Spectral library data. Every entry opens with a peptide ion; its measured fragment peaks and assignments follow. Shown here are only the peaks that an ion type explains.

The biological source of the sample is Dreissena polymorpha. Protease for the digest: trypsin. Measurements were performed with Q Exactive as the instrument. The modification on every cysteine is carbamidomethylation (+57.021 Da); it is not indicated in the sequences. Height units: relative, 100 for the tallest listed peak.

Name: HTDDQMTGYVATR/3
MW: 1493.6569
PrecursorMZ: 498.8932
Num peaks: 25
104.053 60 imm M
110.072 88 imm H
136.076 100 imm Y
158.092 14 y1-NH3
175.119 74 y1
239.114 30 b2
259.138 11 y2-NH3
276.166 14 y2
320.160 5 internal GYV
330.176 7 y3-NH3
347.203 55 y3
354.139 6 b3
406.158 6 b7-H2O²⁺
446.272 61 y4
451.155 7 b4-H2O
469.168 31 b4
569.228 5 a5
579.212 5 b5-H2O
597.226 58 b5
609.338 31 y5
666.357 88 y6
710.258 6 b6-H2O
728.263 23 b6
767.403 53 y7
880.435 5 y8-H2O
Confidence in the match: 99%

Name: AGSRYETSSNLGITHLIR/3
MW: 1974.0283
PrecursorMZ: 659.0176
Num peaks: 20
136.076 26 imm Y
175.119 63 y1
269.677 18 y4²⁺
285.157 13 internal NLG
288.204 10 y2
320.200 18 y5²⁺
352.198 11 internal ITH
401.288 20 y3
538.345 30 y4
639.395 70 y5
664.306 17 b6
752.482 23 y6
765.359 11 b7
809.500 100 y7
852.385 12 b8
921.409 15 b9-H2O
922.591 14 y8
939.413 18 b9
1053.460 53 b10
1223.562 23 b12
Confidence in the match: 99%